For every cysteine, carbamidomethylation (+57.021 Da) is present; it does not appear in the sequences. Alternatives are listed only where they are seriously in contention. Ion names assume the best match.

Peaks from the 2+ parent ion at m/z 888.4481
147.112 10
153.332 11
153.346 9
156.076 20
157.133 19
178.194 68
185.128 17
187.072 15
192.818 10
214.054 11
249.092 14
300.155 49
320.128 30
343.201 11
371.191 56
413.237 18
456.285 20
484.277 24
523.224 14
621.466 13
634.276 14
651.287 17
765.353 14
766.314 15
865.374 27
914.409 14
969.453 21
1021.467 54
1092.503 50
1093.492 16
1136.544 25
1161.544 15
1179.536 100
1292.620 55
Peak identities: y1 (156.076), a2 (157.133), b2 (185.128), internal-GE (187.072), internal-IGE (300.155), b4 (371.191), internal-IGEL (413.237), b5 (484.277), y4 (523.224), y5 (651.287), y6 (766.314), y7 (865.374), y9 (1021.467), y10 (1092.503), y11 (1179.536), y12 (1292.620)
First choice: AIGELLSAGVVDQHETH (high)
Modifications: none
Formula: C76H122N22O27
Explained intensity: 63%
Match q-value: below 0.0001
Source protein: Succinyl-CoA:glutarate CoA-transferase (SUGCT, Q9HAC7)
Organism: Homo sapiens
Precursor neutral mass: 1774.882 Da

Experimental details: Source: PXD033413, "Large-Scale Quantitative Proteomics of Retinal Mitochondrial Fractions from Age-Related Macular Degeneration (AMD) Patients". Sample species: Homo sapiens. Digestion enzyme: trypsin. Source instrument: Orbitrap Fusion Lumos.